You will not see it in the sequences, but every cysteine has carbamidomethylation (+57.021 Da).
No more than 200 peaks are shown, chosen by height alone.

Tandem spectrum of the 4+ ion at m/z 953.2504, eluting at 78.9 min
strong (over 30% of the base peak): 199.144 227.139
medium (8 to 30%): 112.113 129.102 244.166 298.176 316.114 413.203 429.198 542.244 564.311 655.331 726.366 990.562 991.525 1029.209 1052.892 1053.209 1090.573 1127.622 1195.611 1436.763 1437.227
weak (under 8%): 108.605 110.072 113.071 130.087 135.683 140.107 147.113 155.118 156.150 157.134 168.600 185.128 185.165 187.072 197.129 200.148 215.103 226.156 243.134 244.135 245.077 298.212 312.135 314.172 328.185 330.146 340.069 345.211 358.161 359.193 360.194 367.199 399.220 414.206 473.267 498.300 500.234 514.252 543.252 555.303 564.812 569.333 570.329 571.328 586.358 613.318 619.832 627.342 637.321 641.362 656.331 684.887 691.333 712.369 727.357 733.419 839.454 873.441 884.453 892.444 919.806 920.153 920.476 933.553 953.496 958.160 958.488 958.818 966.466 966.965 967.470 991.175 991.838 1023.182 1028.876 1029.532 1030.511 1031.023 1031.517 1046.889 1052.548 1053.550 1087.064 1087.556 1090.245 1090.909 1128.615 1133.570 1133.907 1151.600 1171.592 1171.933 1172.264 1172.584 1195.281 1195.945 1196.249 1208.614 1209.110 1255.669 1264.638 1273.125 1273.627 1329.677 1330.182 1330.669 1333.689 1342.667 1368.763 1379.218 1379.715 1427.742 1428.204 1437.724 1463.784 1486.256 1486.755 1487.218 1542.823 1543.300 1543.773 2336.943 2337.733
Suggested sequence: [Delta:H(2)C(2)]-SLADELALVDVLEDKLKGEMMDLQHGSLFLQTPK (prob. 0.90)
Theoretical neutral mass: 3808.9631 Da | Share of listed intensity explained: 76% | Backbone bonds with an ion: 27 of 33 | Source protein: L-lactate dehydrogenase B chain (LDHB, P07195) | Position in protein: 44-77 | Neutral mass: 3808.972 Da
Fragment ions: immonium H 110.072; y1-H2O 129.102; y1-NH3 130.087; y1 147.113; int LA-CO 157.134; int LA 185.128; int AD 187.072; a2 199.144; a2 isotope 200.148; int VD 215.103; y2-H2O 226.156; b2 227.139; int EL 243.134; int EL isotope 244.135; y2 244.166; int DE 245.077; b3 298.176; int LAL 298.212; int ELA 314.172; int ADE 316.114; y3-NH3 328.185; y3 345.211; int DEL 358.161; int ALVD 399.220; b4 413.203; b4 isotope 414.206; int LADE 429.198; y4 473.267; a5 514.252; b5 542.244; b5 isotope 543.252; y10-H2O²⁺ 555.303; y10²⁺ 564.311; y10²⁺ isotope 564.812; y5-NH3 569.333; y5 586.358; y11-NH3²⁺ 619.832; b6-H2O 637.321; b6 655.331; b6 isotope 656.331; y12²⁺ 684.887; b7 726.366; y6 733.419; b8 839.454; y15²⁺ 873.441; y24³⁺ 919.806; y8 933.553; y25³⁺ 958.160; y25³⁺ isotope 958.488; y25³⁺ 2nd isotope 958.818; y17²⁺ 966.466; y17²⁺ isotope 966.965; y17²⁺ 2nd isotope 967.470; y9 990.562; y26³⁺ 991.175; y27³⁺ 1028.876; y27³⁺ isotope 1029.209; y18²⁺ 1030.511; y28³⁺ 1052.548; y19²⁺ 1087.064; y29³⁺ 1090.245; y29³⁺ isotope 1090.573; y29³⁺ 2nd isotope 1090.909; y10 1127.622; y31³⁺ 1171.592; y31³⁺ isotope 1171.933; y31³⁺ 2nd isotope 1172.264; y32³⁺ 1195.281; y32³⁺ isotope 1195.611; y32³⁺ 2nd isotope 1195.945; y21²⁺ 1208.614; y21²⁺ isotope 1209.110; y11 1255.669; y22-NH3²⁺ 1264.638; y22²⁺ 1273.125; y22²⁺ isotope 1273.627; y23²⁺ 1329.677; y23²⁺ isotope 1330.182; b24-NH3²⁺ 1333.689; y12 1368.763; y24²⁺ 1379.218; y24²⁺ isotope 1379.715; y25-H2O²⁺ 1427.742; y25-NH3²⁺ 1428.204; y26²⁺ 1486.256; y26²⁺ isotope 1486.755; y27²⁺ 1542.823

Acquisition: Taxon: Homo sapiens. The sample: run type: fraction series; material: kidney cortex biopsy, pooled; fraction: gel slice 17. Proteins were proteolysed with trypsin. The experiment used Q Exactive HF as its mass spectrometer.